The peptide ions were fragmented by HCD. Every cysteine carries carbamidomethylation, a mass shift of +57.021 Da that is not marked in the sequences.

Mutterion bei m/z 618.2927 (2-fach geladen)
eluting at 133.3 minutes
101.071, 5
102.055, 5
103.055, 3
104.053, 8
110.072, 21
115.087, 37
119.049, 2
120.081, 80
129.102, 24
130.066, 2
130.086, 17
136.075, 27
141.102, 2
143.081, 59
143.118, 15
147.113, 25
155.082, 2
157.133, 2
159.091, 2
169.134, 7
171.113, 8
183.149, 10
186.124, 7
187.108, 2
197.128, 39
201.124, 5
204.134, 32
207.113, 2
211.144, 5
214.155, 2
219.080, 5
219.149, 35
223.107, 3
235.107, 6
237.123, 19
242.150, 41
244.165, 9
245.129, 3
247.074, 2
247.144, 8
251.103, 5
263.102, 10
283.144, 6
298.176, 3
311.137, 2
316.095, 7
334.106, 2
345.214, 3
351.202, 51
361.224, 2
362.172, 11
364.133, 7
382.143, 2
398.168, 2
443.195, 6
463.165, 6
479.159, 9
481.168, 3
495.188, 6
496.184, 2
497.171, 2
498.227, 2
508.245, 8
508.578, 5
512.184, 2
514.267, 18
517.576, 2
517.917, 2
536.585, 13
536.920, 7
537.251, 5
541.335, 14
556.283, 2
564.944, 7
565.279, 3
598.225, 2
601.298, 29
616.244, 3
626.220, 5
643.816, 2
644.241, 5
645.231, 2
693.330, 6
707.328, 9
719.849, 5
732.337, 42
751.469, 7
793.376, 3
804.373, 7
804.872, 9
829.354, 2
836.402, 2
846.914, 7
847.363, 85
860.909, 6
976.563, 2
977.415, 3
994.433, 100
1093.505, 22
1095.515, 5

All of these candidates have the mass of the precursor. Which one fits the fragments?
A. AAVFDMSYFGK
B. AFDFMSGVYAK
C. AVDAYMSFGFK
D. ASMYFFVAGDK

Answer: A

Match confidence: 99%
Peaks accounted for: 104.053 Imm-M | 115.087 a2 | 120.081 Imm-F | 129.102 y1-H2O | 130.086 y1-NH3 | 136.075 Imm-Y | 143.081 b2 | 143.118 int AV-CO | 147.113 y1 | 171.113 int AV | 186.124 y2-H2O | 187.108 y2-NH3 | 204.134 y2 | 214.155 a3 | 219.080 int MS | 219.149 int VF-CO | 223.107 int SY-CO | 235.107 int FD-CO | 242.150 b3 | 247.074 int DM | 247.144 int VF | 251.103 int SY | 263.102 int FD | 283.144 int YF-CO | 311.137 int YF | 316.095 int DMS-H2O | 334.106 int DMS | 351.202 y3 | 362.172 int VFD | 364.133 int MSY-H2O | 382.143 int MSY | 398.168 int SYF | 497.171 int DMSY | 514.267 y4 | 601.298 y5 | 732.337 y6 | 829.354 y7-H2O | 847.363 y7 | 977.415 y8-NH3 | 994.433 y8 | 1093.505 y9